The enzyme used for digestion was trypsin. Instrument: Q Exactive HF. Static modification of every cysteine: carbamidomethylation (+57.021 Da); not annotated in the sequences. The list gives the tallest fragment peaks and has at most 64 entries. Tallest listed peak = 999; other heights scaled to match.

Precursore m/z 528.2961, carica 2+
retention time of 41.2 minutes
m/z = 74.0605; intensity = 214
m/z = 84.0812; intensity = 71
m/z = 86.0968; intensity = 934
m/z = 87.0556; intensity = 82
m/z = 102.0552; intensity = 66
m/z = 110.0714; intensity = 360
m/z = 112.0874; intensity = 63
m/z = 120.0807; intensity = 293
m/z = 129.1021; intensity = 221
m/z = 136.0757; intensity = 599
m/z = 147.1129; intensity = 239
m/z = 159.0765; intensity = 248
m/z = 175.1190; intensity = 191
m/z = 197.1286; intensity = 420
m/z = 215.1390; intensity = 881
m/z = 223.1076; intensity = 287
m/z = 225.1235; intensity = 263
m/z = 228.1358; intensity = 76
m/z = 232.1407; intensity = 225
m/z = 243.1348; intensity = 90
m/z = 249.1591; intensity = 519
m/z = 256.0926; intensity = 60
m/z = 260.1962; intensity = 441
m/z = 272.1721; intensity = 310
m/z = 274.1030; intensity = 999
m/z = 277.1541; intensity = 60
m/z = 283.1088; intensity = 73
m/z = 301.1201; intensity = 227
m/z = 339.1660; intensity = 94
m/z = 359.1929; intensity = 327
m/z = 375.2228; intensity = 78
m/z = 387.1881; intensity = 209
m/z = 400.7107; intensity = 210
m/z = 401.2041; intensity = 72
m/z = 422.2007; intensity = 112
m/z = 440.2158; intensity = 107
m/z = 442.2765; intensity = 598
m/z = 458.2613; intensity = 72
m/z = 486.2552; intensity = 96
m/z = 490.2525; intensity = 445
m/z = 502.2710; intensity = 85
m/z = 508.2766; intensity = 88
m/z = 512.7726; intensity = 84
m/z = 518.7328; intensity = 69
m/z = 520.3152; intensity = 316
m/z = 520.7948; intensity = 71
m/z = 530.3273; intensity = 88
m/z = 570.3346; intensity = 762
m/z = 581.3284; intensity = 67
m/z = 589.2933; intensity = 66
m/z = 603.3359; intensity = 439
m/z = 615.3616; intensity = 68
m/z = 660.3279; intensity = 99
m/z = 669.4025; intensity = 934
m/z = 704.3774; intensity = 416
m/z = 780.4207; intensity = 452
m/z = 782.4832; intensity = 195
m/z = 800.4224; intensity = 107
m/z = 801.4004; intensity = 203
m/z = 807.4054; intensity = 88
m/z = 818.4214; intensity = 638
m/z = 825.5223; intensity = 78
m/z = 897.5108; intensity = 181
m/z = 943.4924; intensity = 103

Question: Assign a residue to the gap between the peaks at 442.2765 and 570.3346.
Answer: Peak-to-peak difference 128.0581; matches glutamine (Q), residue mass 128.0586.

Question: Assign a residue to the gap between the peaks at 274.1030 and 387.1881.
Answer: The step is 113.0851; leucine or isoleucine (L/I) has residue mass 113.0841 and matches it.

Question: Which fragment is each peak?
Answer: 175.1190 y_1 +R | 272.1721 y_2 +P | 442.2765 y_4 +GL | 570.3346 y_5 +Q | 669.4025 y_6 +V | 782.4832 y_7 +I | 897.5108 y_8 +D | 159.0765 b_2 +TG | 274.1030 b_3 +D | 387.1881 b_4 +I | 486.2552 b_5 +V | 277.1541 y_5-NH3++ | 256.0926 b_3-H2O | 74.0605 a_1 | 359.1929 a_4 | 458.2613 a_5 | 86.0968 immonium L/I | 112.0874 immonium R-NH3

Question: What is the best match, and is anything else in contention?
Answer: TGDIVQGLPR
Probability correct: 0.99

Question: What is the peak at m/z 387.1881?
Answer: The peak at m/z 387.1881 is the ion b_4, which here means the first 4 residues (TGDI), charge 1+.

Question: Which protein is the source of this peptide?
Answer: DNA-directed RNA polymerase subunit beta' (rpoC2, P73334), residues 976 to 985.

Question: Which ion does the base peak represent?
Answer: m/z 274.1030 corresponds to b_3, i.e. the first 3 residues (TGD), charge 1+.

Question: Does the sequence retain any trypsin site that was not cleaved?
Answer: Zero.